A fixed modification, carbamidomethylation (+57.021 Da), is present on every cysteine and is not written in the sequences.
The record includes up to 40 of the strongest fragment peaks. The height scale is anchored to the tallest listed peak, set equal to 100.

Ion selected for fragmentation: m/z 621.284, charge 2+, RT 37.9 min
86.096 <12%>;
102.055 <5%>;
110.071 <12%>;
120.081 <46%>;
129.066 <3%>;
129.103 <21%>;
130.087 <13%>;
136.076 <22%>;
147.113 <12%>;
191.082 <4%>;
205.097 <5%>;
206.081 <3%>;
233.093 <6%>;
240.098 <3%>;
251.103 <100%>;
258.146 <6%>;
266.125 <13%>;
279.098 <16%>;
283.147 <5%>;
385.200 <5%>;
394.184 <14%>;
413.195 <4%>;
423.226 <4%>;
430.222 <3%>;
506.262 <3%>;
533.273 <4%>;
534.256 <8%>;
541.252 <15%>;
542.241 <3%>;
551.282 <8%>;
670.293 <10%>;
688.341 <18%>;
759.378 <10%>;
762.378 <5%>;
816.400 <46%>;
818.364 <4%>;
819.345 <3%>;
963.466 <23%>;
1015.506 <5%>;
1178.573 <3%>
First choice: DYFGAHQFEK
Est. probability: 99%
Molecular formula: C58H76N14O17
Bond coverage: 7 of 9
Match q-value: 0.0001
Precursor neutral mass: 1240.553 Da
Stretches of unproven order: D1-Y2, F8-E9
Marked peaks: 251.103 -> a2 | 816.400 -> y7 | 120.081 -> imm F | 963.466 -> y8 | 136.076 -> imm Y | 129.103 -> y1-18 | 688.341 -> y5 | 279.098 -> b2 | 394.184 -> int. GAHQ | 266.125 -> int. HQ | 130.087 -> y1-17 | 147.113 -> y1 | 110.071 -> imm H | 759.378 -> y6 | 534.256 -> y4-17 | 551.282 -> y4 | 258.146 -> y2-18 | 102.055 -> imm E | 205.097 -> int. FG | 423.226 -> y3 | 413.195 -> int. HQF | 533.273 -> y4-18 | 129.066 -> int. GA | 819.345 -> b7

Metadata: Biological source: Schistosoma mansoni. Sample conditions: material: esophageal fragment; time: adult, 45 days after mouse infection. The digesting enzyme was trypsin.